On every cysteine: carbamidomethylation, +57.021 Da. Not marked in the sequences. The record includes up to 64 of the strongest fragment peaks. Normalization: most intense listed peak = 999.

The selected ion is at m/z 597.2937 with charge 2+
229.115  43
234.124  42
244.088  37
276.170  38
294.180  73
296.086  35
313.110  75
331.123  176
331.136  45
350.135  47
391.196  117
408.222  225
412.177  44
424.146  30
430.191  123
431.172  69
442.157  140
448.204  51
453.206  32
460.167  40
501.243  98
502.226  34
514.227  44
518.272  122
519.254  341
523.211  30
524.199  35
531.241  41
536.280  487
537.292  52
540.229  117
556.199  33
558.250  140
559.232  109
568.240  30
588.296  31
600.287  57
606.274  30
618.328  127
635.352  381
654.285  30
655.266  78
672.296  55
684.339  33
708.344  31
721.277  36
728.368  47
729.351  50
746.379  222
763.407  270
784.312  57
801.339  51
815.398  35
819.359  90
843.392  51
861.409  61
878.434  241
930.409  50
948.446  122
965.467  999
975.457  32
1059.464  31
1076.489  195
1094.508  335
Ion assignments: y2 +FK at 294.180, y3 +N at 408.222, y4 +Q at 536.280, y5 +V at 635.352, y6 +Q at 763.407, y7 +D at 878.434, y8 +S at 965.467, y9 +E at 1094.508, b2 +VE at 229.115, b4 +SD at 431.172, b5 +Q at 559.232, y2-H2O at 276.170, y3-NH3 at 391.196, y4-H2O at 518.272, y4-NH3 at 519.254, y5-NH3 at 618.328, y6-NH3 at 746.379, y7-NH3 at 861.409, y8-NH3 at 948.446, y9-H2O at 1076.489, a5 at 531.241, internal-SDQ-H2O at 313.110, internal-SDQ at 331.123, internal-SDQV at 430.191, internal-ESDQ at 460.167
Potential peptides:
  VESDQVQNFK | 99%
Elemental formula: C51H80N14O19 | Error: +0.4 ppm | Intensity explained: 72% | Bond coverage: 8 of 9 | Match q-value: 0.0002 | Measured neutral mass: 1192.573 Da | Stretches of unproven order: F9-K10

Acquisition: Proteins were cut into peptides with trypsin. Recorded on timsTOF Pro.